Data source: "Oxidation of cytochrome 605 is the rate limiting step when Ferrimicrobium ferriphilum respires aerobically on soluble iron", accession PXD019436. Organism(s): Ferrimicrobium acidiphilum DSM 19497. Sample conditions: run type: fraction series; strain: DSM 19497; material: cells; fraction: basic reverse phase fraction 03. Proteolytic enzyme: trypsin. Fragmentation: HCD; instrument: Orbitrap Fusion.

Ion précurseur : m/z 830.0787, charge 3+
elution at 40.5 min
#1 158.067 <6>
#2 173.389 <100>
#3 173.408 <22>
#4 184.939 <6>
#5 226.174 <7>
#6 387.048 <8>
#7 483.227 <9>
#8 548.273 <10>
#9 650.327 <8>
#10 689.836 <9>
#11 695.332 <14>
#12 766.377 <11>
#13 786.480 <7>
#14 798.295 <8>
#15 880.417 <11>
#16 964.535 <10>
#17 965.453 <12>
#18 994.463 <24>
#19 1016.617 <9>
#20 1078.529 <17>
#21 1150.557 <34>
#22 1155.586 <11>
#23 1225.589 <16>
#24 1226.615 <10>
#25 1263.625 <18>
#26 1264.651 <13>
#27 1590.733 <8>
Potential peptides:
1. GHLDNISNNLFLGVNNAFGSQ(+0.98)AGK | medium, 80%
Precursor neutral mass: 2487.214 Da
Fragment matches:
* 548.273 = y6
* 695.332 = y7
* 766.377 = y8
* 880.417 = y9
* 994.463 = y10
* 1150.557 = y12
* 1263.625 = y13
* 650.327 = b6
* 965.453 = b9
* 483.227 = b9²⁺
* 1078.529 = b10
* 1225.589 = b11
* 689.836 = b13-NH3²⁺